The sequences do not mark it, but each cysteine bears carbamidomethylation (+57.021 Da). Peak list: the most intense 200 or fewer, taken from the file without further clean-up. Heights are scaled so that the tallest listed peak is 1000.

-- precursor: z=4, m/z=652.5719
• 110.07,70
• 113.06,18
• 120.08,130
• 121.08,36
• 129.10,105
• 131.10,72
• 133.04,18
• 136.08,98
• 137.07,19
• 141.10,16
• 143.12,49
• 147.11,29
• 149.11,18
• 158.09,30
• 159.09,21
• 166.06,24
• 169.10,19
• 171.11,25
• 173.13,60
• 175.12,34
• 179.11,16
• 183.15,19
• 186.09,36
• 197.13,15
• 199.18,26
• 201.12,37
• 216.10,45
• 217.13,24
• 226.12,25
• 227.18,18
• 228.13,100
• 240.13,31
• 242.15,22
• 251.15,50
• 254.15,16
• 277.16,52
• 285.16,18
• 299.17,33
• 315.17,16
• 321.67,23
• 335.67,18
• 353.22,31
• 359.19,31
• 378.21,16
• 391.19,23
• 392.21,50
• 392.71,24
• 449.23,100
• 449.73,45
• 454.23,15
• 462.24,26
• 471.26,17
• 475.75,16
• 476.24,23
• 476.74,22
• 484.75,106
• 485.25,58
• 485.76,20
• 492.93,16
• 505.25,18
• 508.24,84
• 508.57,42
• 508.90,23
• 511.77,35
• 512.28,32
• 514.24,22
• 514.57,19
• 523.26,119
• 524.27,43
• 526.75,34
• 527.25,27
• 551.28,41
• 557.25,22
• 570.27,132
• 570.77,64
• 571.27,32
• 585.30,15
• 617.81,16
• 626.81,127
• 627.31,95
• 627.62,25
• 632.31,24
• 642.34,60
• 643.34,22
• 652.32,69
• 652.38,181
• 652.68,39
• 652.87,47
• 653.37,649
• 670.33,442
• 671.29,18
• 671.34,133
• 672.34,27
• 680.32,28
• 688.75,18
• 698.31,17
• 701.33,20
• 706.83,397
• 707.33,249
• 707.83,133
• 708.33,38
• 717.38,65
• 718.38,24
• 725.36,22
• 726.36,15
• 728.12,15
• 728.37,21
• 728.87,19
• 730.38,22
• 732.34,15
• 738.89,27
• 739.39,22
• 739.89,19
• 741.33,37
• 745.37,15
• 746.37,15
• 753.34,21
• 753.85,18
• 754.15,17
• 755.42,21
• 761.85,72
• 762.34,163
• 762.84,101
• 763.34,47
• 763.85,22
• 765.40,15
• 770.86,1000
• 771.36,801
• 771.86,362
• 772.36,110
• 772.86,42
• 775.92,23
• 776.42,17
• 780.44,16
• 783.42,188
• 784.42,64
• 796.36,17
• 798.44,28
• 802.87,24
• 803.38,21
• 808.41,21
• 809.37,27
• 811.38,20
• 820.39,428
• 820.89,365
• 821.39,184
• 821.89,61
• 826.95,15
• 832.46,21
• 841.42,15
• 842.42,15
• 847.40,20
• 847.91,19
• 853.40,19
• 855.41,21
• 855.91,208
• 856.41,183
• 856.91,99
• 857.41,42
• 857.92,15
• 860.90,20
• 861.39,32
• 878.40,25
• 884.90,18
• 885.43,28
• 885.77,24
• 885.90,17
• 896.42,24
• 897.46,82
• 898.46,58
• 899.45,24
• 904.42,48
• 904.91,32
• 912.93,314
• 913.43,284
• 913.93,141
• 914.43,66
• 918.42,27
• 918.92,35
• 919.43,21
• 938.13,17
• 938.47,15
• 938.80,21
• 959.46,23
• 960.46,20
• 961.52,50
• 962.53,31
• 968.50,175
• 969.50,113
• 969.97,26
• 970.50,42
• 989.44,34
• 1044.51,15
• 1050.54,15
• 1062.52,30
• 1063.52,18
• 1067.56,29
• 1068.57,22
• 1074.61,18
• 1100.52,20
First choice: IHGGSAFLNAVQCISSREESTSTR
Reliability: very strong
PTMs: only the fixed ones
Calculated monoisotopic mass: 2606.2507 Da
Precursor error: +3.0 ppm
Explained intensity: 72%
Backbone bonds with an ion: 15 of 23
Stretches of unproven order: I1-H2, G3-A6, S16-R17, S20-T23
Matched peaks:
imm(H)	110.07
imm(F)	120.08
imm(C(cam))	133.04
internal-AV-CO	143.12
y1-NH3+	158.09
internal-AV	171.11
internal-IS-CO	173.13
y1+	175.12
internal-NA	186.09
internal-IS	201.12
internal-GSA	216.10
internal-LN	228.13
b2+	251.15
internal-NAV	285.16
internal-LNA	299.17
b7++	335.67
b8++	392.21
b8++ 13C	392.71
b9++	449.23
b9++ 13C	449.73
b10-H2O++	475.75
b10-NH3++	476.24
b10-NH3++ 13C	476.74
b10++	484.75
b10++ 13C	485.25
b10++ 13C2	485.76
b6-H2O+	505.25
y13+++	514.24
y13+++ 13C	514.57
b6+	523.26
b6+ 13C	524.27
y9++	526.75
y9++ 13C	527.25
y5+	551.28
y10++	570.27
y10++ 13C	570.77
y10++ 13C2	571.27
y11-H2O++	617.81
y11++	626.81
y11++ 13C	627.31
a7+	642.34
a7+ 13C	643.34
b7+	670.33
b7+ 13C	671.34
b7+ 13C2	672.34
y6+	680.32
y12-NH3++	698.31
y12++	706.83
y12++ 13C	707.33
y12++ 13C2	707.83
y12++ 13C3	708.33
a8+	755.42
y13-H2O++	761.85
y13-NH3++	762.34
y13-NH3++ 13C	762.84
y13-NH3++ 13C2	763.34
y13-NH3++ 13C3	763.85
y13++	770.86
y13++ 13C	771.36
y13++ 13C2	771.86
y13++ 13C3	772.36
b8+	783.42
b8+ 13C	784.42
y7+	809.37
y14-H2O++	811.38
y14++	820.39
y14++ 13C	820.89
y14++ 13C2	821.39
y14++ 13C3	821.89
y15++	855.91
y15++ 13C	856.41
y15++ 13C2	856.91
y15++ 13C3	857.41
b9+	897.46
b9+ 13C	898.46
b9+ 13C2	899.45
y16-NH3++	904.42
y16-NH3++ 13C	904.91
y16++	912.93
y16++ 13C	913.43
y16++ 13C2	913.93
y16++ 13C3	914.43
b10+	968.50
b10+ 13C	969.50
b10+ 13C2	970.50
b11-NH3+	1050.54
b11+	1067.56
b11+ 13C	1068.57

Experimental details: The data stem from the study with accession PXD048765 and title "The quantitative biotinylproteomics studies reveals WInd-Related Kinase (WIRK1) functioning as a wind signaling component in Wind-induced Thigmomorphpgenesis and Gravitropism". Sample origin: Arabidopsis thaliana. Conditions of this sample: material: aerial parts; treatment: wind 4 m/s for 5 min; genotype: MKK1-TurboID transgenic. Which instrument? Orbitrap Fusion Lumos.